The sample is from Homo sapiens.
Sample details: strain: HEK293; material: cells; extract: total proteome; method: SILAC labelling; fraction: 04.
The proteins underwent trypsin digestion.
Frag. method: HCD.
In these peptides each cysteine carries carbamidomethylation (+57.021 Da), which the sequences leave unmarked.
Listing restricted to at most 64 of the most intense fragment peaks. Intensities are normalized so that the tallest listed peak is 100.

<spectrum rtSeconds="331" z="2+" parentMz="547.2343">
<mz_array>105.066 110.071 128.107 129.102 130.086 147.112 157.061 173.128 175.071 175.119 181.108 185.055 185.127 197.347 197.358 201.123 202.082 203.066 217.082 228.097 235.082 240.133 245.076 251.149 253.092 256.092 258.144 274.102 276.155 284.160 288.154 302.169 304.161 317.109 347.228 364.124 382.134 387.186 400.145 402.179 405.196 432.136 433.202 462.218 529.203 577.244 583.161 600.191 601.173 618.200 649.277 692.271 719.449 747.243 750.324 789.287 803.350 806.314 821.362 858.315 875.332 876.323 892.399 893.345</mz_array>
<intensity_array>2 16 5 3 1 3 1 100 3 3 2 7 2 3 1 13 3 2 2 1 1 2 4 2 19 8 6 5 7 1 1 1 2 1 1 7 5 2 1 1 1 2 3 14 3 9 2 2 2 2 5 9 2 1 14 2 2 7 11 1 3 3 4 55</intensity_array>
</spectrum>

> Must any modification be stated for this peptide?
No.

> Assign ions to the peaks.
y1 at 147.112, y2 at 276.155, y3 at 405.196, y4 at 462.218, y5 at 577.244, y6 at 692.271, y7 at 806.314, y8 at 893.345, b2 at 201.123, b3 at 288.154, y1-H2O at 129.102, y1-NH3 at 130.086, y2-H2O at 258.144, y3-H2O at 387.186, y7-NH3 at 789.287, y8-H2O at 875.332, y8-NH3 at 876.323, a2 at 173.128, int SN at 202.082, int SND at 317.109, int SNDD at 432.136

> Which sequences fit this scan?
SISNDDGEEK (prob. 0.99)

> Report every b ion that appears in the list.
b2 and b3.

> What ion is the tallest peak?
The ion a2 gives the peak at m/z 173.128; it corresponds to the first 2 residues (SI), charge 1+, minus CO.

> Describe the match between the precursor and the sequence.
theoretical_mz=547.2358; error=-2.8 ppm.

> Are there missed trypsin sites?
No site was missed.